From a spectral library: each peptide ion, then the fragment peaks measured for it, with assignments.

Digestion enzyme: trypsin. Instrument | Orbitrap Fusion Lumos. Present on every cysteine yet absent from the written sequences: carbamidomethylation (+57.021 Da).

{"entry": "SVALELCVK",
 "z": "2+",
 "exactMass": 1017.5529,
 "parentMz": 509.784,
 "masses": [102.055,105.066,110.071,114.091,116.016,120.080,129.102,130.086,131.081,133.043,136.075,139.050,147.113,156.076,157.061,157.134,159.091,159.113,169.133,178.064,185.055,185.128,185.164,187.108,197.128,200.139,209.140,213.033,220.075,224.103,230.058,237.134,242.113,246.181,248.070,251.102,258.144,266.160,276.065,284.171,294.181,310.174,314.171,324.145,325.187,326.172,337.188,338.182,343.667,352.162,353.218,406.211,423.225,436.095,439.127,453.190,465.247,470.251,473.243,482.258,495.704,500.280,501.254,508.153,519.295,523.127,552.276,575.794,581.285,591.266,599.295,619.344,632.325,648.338,686.327,715.339,732.427,734.384,761.420,776.300,791.401,799.411,805.427,830.362,832.458,896.423,898.503,914.435,918.515,973.376,973.537,990.391,1013.502,1132.562,1150.569,1350.681,1495.707,1513.744,1628.768,1788.795],
 "heights": [3,35,32,3,3,4,8,6,9,16,17,3,11,3,2,7,7,71,4,3,4,6,9,28,5,8,3,15,8,3,8,4,4,3,23,8,15,7,9,15,12,7,3,8,3,5,3,6,5,6,3,8,3,3,3,3,4,16,3,3,3,2,3,3,14,4,8,16,3,4,10,42,3,31,25,7,7,3,27,11,12,15,18,8,100,5,8,27,7,3,18,9,18,5,3,25,3,20,12,7],
 "assignment": ["immonium E","","","","","","y1-H2O","y1-NH3","","immonium C(cam)","","","y1","","","","","a2","","","","","","b2","","","","","","","","","","y2","","","b3","","","","","","internal ALE","","","","","","","","b4-H2O","y3","","","","","","","","b5-H2O","","","","","y4","","","","","","","","","y5","","","","","y6","","","","","","y7","","","","","","","","","","","","","","",""]}
Probability: 99%

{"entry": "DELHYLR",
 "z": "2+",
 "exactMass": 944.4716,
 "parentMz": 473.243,
 "masses": [101.071,102.054,104.053,110.071,121.799,129.102,136.076,147.113,158.092,168.076,173.129,175.119,215.139,217.082,245.076,251.150,273.136,278.153,288.203,338.181,341.213,351.205,405.200,406.727,434.237,451.265,464.708,495.221,501.241,588.325,612.285,630.282,701.408,761.331],
 "heights": [3,5,4,28,3,7,5,5,4,5,5,17,7,17,24,6,4,5,13,5,3,16,4,4,4,41,11,4,6,100,4,9,16,5],
 "assignment": ["","immonium E","","immonium H","","","immonium Y","","y1-NH3","","","y1","","a2","b2","internal LH","","","y2","","","y5++","","y6-H2O++","y3-NH3","y3","","b4","","y4","","","y5",""]}
Probability: 99%